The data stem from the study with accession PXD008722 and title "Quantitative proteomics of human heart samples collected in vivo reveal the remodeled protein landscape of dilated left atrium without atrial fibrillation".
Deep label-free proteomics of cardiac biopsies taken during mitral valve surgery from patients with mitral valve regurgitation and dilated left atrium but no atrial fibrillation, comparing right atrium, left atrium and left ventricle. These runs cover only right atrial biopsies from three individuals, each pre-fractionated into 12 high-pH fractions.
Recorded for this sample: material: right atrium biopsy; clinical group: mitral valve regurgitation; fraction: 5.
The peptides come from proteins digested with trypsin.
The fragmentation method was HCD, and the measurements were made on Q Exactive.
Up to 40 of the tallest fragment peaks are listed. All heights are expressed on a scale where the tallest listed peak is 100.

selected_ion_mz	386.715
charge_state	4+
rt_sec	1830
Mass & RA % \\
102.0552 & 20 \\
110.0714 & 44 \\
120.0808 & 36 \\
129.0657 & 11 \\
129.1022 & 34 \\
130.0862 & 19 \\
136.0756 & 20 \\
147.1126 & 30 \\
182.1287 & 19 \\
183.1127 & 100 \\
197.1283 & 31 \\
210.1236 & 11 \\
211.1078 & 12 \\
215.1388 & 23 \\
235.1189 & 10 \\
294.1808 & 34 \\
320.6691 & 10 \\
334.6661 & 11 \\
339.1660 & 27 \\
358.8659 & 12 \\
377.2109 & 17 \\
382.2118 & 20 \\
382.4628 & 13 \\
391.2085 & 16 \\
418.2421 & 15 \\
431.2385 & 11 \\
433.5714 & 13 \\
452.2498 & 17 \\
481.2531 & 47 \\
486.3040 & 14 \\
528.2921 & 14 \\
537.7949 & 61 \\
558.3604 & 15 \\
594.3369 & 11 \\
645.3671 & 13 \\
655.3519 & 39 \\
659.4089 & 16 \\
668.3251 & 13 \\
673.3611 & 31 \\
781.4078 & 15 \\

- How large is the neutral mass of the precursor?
  The m/z less the proton mass (1.00728), all multiplied by 4, is 1542.831 Da.

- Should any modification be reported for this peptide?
  Negative.

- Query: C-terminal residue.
  K = lysine.

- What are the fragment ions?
  immonium E 102.06; immonium H 110.07; immonium F 120.08; y1-H2O 129.10; y1-NH3 130.09; immonium Y 136.08; y1 147.11; b2-H2O 210.12; b2-NH3 211.11; internal PH 235.12; y2 294.18; b3-H2O 339.17; y8 3+ 358.87; prec-H2O 4+ 382.21; prec-H2O 4+ isotope 382.46; b7-H2O 2+ 418.24; y3 431.24; b4-H2O 452.25; y7 2+ 481.25; y4 528.29; y8 2+ 537.79; y9 2+ 594.34

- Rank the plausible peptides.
  QVEILNRYPHFK 99%

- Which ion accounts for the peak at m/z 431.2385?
  m/z 431.2385: y3, the last 3 residues (HFK), charge 1+.

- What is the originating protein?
  Epoxide hydrolase 1 (EPHX1, P07099), residues 106 to 117.

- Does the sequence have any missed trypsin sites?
  Cleavage did not occur after R7; the total is 1.